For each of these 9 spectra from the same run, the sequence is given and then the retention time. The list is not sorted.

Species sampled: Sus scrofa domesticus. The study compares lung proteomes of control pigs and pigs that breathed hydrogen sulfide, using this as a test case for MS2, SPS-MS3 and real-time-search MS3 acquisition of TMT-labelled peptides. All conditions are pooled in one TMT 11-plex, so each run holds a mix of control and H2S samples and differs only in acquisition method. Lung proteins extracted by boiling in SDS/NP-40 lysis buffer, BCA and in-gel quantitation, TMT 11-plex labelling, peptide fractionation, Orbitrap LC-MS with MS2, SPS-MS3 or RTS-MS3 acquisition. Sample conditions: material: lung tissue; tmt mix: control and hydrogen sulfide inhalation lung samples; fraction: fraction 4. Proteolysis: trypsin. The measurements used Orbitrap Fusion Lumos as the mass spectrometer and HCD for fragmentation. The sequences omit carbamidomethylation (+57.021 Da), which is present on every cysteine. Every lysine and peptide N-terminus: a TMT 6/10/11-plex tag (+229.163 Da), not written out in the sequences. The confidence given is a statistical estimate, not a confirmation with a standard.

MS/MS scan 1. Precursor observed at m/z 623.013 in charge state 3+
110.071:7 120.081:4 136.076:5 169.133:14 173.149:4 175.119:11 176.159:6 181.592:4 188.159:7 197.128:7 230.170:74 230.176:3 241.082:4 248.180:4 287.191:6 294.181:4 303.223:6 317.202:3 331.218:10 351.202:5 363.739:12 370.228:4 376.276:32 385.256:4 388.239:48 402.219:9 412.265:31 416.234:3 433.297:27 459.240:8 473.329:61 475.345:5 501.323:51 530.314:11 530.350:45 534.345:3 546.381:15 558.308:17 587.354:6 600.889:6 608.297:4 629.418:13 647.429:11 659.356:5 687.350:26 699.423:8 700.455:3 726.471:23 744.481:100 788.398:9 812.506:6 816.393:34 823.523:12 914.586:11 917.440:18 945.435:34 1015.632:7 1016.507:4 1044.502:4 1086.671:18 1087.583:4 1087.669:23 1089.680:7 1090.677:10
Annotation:
- y1 +K, 376.28
- y2 +P, 473.33
- y3 +G, 530.35
- y4 +V, 629.42
- y5 +P, 726.47
- y5++, 363.74
- y6 +P, 823.52
- y6++, 412.27
- b1 +G, 287.19
- b2 +D, 402.22
- b3 +G, 459.24
- b4 +V, 558.31
- b5 +E, 687.35
- b6 +E, 816.39
- b7 +E, 945.44
- b8 +V, 1044.50
- a4, 530.31
- a5, 659.36
- a6, 788.40
- a7, 917.44
- a8, 1016.51
- int(VPP), 294.18
- int(PPVG), 351.20
- intact tag, 230.17
Matches:
  GDGVEEEVPPVGPK (0.99)
Probably co-isolated: TGIPTLGK [z=2] - b2 388.24, y2 433.30, b3 501.32, y3 546.38, y4 647.43, b5 699.42, y5 744.48, b6 812.51, y7 914.59
RT: 100.8 min

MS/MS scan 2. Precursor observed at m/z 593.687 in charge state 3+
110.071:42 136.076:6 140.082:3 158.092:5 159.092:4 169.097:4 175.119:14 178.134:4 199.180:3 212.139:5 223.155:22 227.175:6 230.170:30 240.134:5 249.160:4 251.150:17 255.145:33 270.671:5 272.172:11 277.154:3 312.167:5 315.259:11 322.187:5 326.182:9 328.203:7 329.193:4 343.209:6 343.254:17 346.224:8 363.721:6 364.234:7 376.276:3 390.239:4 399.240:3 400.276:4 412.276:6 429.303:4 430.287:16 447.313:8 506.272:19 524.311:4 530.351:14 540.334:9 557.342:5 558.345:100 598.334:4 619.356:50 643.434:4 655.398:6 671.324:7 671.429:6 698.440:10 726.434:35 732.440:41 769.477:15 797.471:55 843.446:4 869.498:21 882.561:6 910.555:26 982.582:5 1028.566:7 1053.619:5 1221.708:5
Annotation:
- y1 +R, 175.12
- y2 +P, 272.17
- y3 +A, 343.21
- y4 +Y, 506.27
- y5 +L, 619.36
- y6 +I, 732.44
- y7 +H, 869.50
- y8 +L, 982.58
- y9 +A, 1053.62
- y11 +PA, 1221.71
- b1 +I, 343.25
- b2 +S, 430.29
- b3 +Q, 558.35
- b4 +P, 655.40
- b5 +A, 726.43
- b6 +A, 797.47
- b7 +L, 910.56
- b8++ +H, 524.31
- y1-NH3, 158.09
- y2-NH3, 255.15
- y3-NH3, 326.18
- b2-H2O, 412.28
- b3-H2O, 540.33
- a1, 315.26
- a3, 530.35
- a5, 698.44
- a6, 769.48
- a7, 882.56
- int(PA), 169.10
- int(IL-CO), 199.18
- int(LH-CO), 223.16
- int(IL), 227.18
- int(PAA), 240.13
- int(LY-CO), 249.16
- int(LH), 251.15
- int(LY), 277.15
- int(ALH), 322.19
- int(LHI), 364.23
- int(ILY), 390.24
- imm(H), 110.07
- imm(Y), 136.08
- intact tag, 230.17
Matches:
  ISQPAALHILYAPR (0.99)
RT: 118.6 min

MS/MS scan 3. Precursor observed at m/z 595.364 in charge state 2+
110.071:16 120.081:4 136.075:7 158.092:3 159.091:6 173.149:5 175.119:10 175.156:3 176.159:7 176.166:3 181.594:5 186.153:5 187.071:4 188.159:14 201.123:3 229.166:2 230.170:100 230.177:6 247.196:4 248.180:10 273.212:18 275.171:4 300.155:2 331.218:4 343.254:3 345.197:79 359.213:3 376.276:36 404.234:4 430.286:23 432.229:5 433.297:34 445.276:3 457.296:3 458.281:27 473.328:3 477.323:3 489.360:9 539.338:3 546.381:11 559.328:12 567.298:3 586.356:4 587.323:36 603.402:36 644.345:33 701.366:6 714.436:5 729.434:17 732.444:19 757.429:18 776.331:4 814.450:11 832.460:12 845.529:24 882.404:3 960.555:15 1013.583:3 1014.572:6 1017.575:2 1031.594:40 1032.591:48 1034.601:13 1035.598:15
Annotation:
- y1 +K, 376.28
- y2 +G, 433.30
- y3 +L, 546.38
- y4 +G, 603.40
- y5 +E, 732.44
- y6 +L, 845.53
- b1 +D, 345.20
- b2 +L, 458.28
- b3 +E, 587.32
- b4 +G, 644.35
- b5 +L, 757.43
- b6 +G, 814.45
- y5-H2O, 714.44
- a2, 430.29
- a3, 559.33
- a5, 729.43
- precursor-H2O++, 586.36
- int(EG), 187.07
- int(LEG), 300.16
- intact tag, 230.17
Matches:
  DLEGLGK (0.99)
RT: 95.4 min

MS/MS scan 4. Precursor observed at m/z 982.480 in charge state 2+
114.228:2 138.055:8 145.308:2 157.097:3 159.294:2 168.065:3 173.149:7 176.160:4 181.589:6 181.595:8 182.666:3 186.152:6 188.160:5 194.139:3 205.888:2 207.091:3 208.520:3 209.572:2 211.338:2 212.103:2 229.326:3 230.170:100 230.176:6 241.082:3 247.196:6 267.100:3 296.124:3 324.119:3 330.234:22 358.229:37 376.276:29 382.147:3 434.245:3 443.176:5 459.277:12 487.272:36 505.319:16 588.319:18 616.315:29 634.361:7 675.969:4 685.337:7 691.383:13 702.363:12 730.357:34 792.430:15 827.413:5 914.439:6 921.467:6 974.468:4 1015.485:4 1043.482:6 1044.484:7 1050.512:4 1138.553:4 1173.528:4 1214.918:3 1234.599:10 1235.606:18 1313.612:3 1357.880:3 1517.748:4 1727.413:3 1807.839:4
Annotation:
- y1 +K, 376.28
- y2 +E, 505.32
- y3 +E, 634.36
- y4 +G, 691.38
- y5 +T, 792.43
- y6 +E, 921.47
- y7 +E, 1050.51
- y9 +PS, 1234.60
- b1 +Q, 358.23
- b2 +E, 487.27
- b3 +E, 616.32
- b4 +N, 730.36
- b5 +P, 827.41
- b6 +S, 914.44
- b7 +E, 1043.48
- a1, 330.23
- a2, 459.28
- a3, 588.32
- a4, 702.36
- a7, 1015.49
- int(NP), 212.10
- int(PSEE), 443.18
- intact tag, 230.17
- b7 13C, 1044.48
Matches:
  QEENPSEETGEEK (0.99)
RT: 57.7 min

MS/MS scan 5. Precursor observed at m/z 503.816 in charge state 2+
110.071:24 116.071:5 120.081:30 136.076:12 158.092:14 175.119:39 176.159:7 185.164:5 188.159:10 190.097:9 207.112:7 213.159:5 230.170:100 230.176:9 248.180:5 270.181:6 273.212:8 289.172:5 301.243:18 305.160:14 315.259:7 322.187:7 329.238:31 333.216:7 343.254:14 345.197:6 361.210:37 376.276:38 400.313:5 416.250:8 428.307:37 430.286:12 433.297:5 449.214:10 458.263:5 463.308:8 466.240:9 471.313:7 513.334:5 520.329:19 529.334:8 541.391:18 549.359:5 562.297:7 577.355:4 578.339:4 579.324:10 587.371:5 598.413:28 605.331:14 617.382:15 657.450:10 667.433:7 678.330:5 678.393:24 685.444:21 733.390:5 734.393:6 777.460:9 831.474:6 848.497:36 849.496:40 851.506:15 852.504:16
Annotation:
- y1 +R, 175.12
- y2 +F, 322.19
- y4 +GS, 466.24
- y5 +I, 579.32
- y6 +V, 678.39
- b1 +V, 329.24
- b2 +V, 428.31
- b3 +I, 541.39
- b4 +G, 598.41
- b5 +S, 685.44
- y1-NH3, 158.09
- y2-NH3, 305.16
- y4-NH3, 449.21
- y5-NH3, 562.30
- b5-H2O, 667.43
- a1, 301.24
- a2, 400.31
- a5, 657.45
- int(VIG), 270.18
- imm(F), 120.08
- intact tag, 230.17
Matches:
  VVIGSFR (0.99)
RT: 98.7 min

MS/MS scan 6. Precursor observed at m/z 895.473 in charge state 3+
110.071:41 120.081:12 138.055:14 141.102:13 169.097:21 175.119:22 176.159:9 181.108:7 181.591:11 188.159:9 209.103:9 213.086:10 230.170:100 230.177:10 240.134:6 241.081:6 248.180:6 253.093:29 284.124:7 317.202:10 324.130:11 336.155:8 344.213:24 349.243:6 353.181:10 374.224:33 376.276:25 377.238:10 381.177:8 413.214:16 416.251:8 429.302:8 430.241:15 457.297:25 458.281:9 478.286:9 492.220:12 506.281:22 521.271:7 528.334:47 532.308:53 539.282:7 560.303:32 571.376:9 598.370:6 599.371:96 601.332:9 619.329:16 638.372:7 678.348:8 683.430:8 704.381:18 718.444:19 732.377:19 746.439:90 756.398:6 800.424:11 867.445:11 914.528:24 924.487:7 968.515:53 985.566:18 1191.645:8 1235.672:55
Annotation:
- y1 +R, 175.12
- y4 +PSA, 430.24
- y8, 800.42
- y10 +PA, 968.52
- y13 +PAV, 1235.67
- b1 +N, 344.21
- b2 +L, 457.30
- b3 +A, 528.33
- b4 +A, 599.37
- b5 +F, 746.44
- b7 +PA, 914.53
- b8 +A, 985.57
- b10++ +HD, 619.33
- y4-NH3, 413.21
- a2, 429.30
- a4, 571.38
- a5, 718.44
- int(PA-CO), 141.10
- int(PA), 169.10
- int(AH-CO), 181.11
- int(AH), 209.10
- int(DP), 213.09
- int(PAA), 240.13
- int(HD), 253.09
- int(DPA), 284.12
- int(AHD), 324.13
- int(PDPA), 381.18
- int(PAAHD), 492.22
- int(PAPTAT), 539.28
- imm(H), 110.07
- imm(F), 120.08
- intact tag, 230.17
Matches:
  NLAAFPAAHDPDPAVPAPTATPSAR (0.99)
RT: 112.2 min

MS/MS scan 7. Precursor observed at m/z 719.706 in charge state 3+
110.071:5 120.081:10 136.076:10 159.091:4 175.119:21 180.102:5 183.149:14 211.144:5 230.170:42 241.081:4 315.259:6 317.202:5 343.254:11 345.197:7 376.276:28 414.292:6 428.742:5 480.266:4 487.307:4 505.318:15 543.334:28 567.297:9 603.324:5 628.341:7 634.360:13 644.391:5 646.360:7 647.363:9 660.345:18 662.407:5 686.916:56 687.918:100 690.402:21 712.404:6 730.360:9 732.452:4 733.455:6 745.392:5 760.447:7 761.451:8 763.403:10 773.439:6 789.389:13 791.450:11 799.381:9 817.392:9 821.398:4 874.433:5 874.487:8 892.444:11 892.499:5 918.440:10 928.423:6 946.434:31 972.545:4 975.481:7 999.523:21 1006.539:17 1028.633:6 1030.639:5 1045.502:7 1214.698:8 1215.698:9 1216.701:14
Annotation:
- y1 +R, 175.12
- y5, 603.32
- y6 +G, 660.35
- y7 +E, 789.39
- y9 +PI, 999.52
- b1 +S, 317.20
- b2 +Y, 480.27
- b3 +S, 567.30
- b4 +Y, 730.36
- b5 +S, 817.39
- b6 +E, 946.43
- b7 +V, 1045.50
- b5-H2O, 799.38
- b6-H2O, 928.42
- a6, 918.44
- imm(F), 120.08
- imm(Y), 136.08
- intact tag, 230.17
Matches:
  SYSYSEVLPIEGPPSFR (0.99)
Probably co-isolated: IAEFTTNLM(+15.99)EEEEK [z=3] - y1 376.28, b2 414.29, y2 505.32, b3 543.33, y3 634.36, b4 690.40, y4 763.40, b5 791.45, y5 892.44, b6 892.50, b7 1006.54
RT: 144.7 min

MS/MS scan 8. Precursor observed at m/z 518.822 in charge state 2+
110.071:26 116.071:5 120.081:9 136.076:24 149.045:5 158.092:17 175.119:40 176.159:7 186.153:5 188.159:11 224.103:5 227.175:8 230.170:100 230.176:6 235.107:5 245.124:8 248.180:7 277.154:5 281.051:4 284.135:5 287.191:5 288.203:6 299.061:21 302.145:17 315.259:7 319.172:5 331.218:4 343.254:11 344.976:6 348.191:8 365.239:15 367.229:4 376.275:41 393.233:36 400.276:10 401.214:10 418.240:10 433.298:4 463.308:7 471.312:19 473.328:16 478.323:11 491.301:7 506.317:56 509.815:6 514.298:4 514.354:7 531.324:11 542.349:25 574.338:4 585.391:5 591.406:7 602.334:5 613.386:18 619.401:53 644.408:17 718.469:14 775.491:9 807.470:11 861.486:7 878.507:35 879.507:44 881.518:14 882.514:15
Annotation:
- y1 +R, 175.12
- y3 +GS, 319.17
- y4 +V, 418.24
- y5 +L, 531.32
- y6 +I, 644.41
- b1 +Y, 393.23
- b2 +I, 506.32
- b3 +L, 619.40
- b4 +V, 718.47
- b5 +G, 775.49
- y1-NH3, 158.09
- y2-NH3, 245.12
- y3-NH3, 302.15
- y4-NH3, 401.21
- y5-NH3, 514.30
- a1, 365.24
- a2, 478.32
- a3, 591.41
- precursor-H2O++, 509.82
- imm(Y), 136.08
- intact tag, 230.17
Matches:
  YILVGSR (0.99)
RT: 89.8 min

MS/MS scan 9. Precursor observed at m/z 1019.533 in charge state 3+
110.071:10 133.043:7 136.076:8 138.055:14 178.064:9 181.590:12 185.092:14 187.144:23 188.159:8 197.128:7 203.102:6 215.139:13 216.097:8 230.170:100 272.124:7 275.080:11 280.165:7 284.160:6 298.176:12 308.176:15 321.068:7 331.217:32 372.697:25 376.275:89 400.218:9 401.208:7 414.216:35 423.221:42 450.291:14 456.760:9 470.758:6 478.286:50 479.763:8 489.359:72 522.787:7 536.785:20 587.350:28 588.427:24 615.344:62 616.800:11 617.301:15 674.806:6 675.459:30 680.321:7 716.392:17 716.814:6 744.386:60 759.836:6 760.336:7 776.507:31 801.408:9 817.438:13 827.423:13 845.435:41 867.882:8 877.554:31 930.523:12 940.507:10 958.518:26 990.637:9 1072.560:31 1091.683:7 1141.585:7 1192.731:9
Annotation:
- y1 +K, 376.28
- y2 +L, 489.36
- y3 +V, 588.43
- y4 +S, 675.46
- y5 +T, 776.51
- y6 +T, 877.55
- y7 +L, 990.64
- y8 +T, 1091.68
- y9 +T, 1192.73
- b1 +T, 331.22
- b2 +F, 478.29
- b3 +H, 615.34
- b3++, 308.18
- b4 +E, 744.39
- b4++, 372.70
- b5 +T, 845.44
- b5++, 423.22
- b6 +L, 958.52
- b6++, 479.76
- b7 +N, 1072.56
- b7++, 536.79
- b8++ +C, 616.80
- b5-H2O, 827.42
- b5-H2O++, 414.22
- b6-H2O, 940.51
- b6-H2O++, 470.76
- b10-NH3++, 716.81
- b11-H2O++, 759.84
- a2, 450.29
- a3, 587.35
- a4, 716.39
- a5, 817.44
- a6, 930.52
- int(TT-H2O), 185.09
- int(TL-CO), 187.14
- int(TL-H2O), 197.13
- int(TT), 203.10
- int(TL), 215.14
- int(NT), 216.10
- int(NC), 275.08
- int(CC), 321.07
- imm(H), 110.07
- imm(C(cam)), 133.04
- intact tag, 230.17
- b8++ 13C, 617.30
- b11-H2O++ 13C, 760.34
Matches:
  TFHETLNCCGSNTLTTLTTSVLK (0.99)
RT: 140.9 min